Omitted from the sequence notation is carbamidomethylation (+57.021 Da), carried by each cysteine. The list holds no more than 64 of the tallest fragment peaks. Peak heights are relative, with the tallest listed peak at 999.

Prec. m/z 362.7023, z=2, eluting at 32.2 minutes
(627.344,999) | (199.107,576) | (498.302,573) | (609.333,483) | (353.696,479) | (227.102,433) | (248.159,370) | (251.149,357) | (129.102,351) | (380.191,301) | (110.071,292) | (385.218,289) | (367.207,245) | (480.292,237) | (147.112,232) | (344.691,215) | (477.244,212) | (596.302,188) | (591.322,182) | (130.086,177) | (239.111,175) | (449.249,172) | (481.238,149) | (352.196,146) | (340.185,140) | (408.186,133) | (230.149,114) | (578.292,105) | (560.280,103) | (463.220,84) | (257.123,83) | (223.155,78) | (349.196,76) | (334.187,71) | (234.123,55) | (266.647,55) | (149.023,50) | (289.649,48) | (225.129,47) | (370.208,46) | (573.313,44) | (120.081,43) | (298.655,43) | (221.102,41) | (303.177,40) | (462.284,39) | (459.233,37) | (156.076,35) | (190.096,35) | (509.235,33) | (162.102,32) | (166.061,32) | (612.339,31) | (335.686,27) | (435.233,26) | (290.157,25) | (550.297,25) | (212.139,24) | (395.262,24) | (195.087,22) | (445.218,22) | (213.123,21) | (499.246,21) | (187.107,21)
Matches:
1. PELHTK 0.70
2. PEIHTK 0.25
Precursor neutral mass: 723.390 Da
Annotated peaks (first sequence): 147.112 [y1+] | 248.159 [y2+] | 385.218 [y3+] | 498.302 [y4+] | 627.344 [y5+] | 227.102 [b2+] | 340.185 [b3+] | 477.244 [b4+] | 578.292 [b5+] | 289.649 [b5++] | 129.102 [y1-H2O+] | 130.086 [y1-NH3+] | 230.149 [y2-H2O+] | 367.207 [y3-H2O+] | 480.292 [y4-H2O+] | 609.333 [y5-H2O+] | 459.233 [b4-H2O+] | 560.280 [b5-H2O+] | 199.107 [a2+] | 449.249 [a4+] | 550.297 [a5+] | 353.696 [precursor-H2O++] | 221.102 [internal HT-H2O] | 223.155 [internal LH-CO] | 239.111 [internal HT] | 251.149 [internal LH] | 334.187 [internal LHT-H2O] | 352.196 [internal LHT] | 380.191 [internal ELH] | 481.238 [internal ELHT] | 110.071 [imm(H)]

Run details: Sample: Homo sapiens. Note that fragmentation was by HCD.